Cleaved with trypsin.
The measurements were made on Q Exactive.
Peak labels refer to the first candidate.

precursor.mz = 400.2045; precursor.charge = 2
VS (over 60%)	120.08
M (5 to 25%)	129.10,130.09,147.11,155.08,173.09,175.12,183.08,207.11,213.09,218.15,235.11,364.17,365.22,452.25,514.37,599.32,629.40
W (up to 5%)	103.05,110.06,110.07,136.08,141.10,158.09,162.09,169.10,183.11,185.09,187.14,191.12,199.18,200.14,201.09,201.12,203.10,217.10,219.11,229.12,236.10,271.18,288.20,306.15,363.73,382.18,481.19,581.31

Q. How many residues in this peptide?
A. Its length is 7 residues.

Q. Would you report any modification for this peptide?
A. None.

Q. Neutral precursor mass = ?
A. The expression (m/z − 1.00728) × 2 evaluates to 798.394 Da.

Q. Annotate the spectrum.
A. 147.11 (y(1)); 218.15 (y(2)); 365.22 (y(3)); 452.25 (y(4)); 599.32 (y(5)); 201.09 (b(2)); 129.10 (y(1)-H2O); 130.09 (y(1)-NH3); 200.14 (y(2)-H2O); 201.12 (y(2)-NH3); 581.31 (y(5)-H2O); 183.08 (b(2)-H2O); 173.09 (a(2)); 191.12 (internal AF-CO); 207.11 (internal FS-CO); 217.10 (internal FS-H2O); 219.11 (internal AF); 235.11 (internal FS); 306.15 (internal AFS); 364.17 (internal FSF-H2O); 382.18 (internal FSF); 120.08 (F immonium)

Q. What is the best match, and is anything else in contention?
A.
#1 EAFSFAK [99%]

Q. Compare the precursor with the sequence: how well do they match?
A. Calculation gives m/z 400.2029, hence an error of +4.1 ppm.

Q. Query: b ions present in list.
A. b2.